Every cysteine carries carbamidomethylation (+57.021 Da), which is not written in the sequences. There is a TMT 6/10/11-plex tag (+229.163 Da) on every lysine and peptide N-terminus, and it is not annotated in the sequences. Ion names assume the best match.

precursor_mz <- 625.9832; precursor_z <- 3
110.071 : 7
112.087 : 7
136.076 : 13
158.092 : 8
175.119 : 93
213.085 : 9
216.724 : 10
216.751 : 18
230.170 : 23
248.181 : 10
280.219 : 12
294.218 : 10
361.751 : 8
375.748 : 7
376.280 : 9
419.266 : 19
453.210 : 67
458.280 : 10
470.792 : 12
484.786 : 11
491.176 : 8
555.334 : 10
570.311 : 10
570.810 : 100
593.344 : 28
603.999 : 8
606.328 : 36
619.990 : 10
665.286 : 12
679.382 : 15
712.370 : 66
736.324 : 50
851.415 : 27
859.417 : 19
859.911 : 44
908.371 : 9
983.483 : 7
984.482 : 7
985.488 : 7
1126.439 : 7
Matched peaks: immonium R-NH3 = 112.087, immonium Y = 136.076, y1-NH3 = 158.092, y1 = 175.119, internal PD = 213.085, tag ion = 230.170, b1++ = 294.218, b2++ = 375.748, b3++ = 419.266, y3 = 453.210, b4++ = 484.786, internal PDYD = 491.176, b6++ = 570.810, b7++ = 606.328, y5 = 665.286, b9++ = 712.370, y6 = 736.324, b11++ = 851.415, y8 = 908.371, y10 = 1126.439
Call: KYSMGDAPDYDR, 99%
Modified residues: only the fixed ones; Calculated monoisotopic mass: 1874.9238 Da; Mass error: +2.1 ppm; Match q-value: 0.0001; Precursor neutral mass: 1874.928 Da

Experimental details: Sample from Rattus norvegicus. Proteins were cut into peptides with trypsin. The fragmentation method was HCD, and the measurements were made on Q Exactive HF.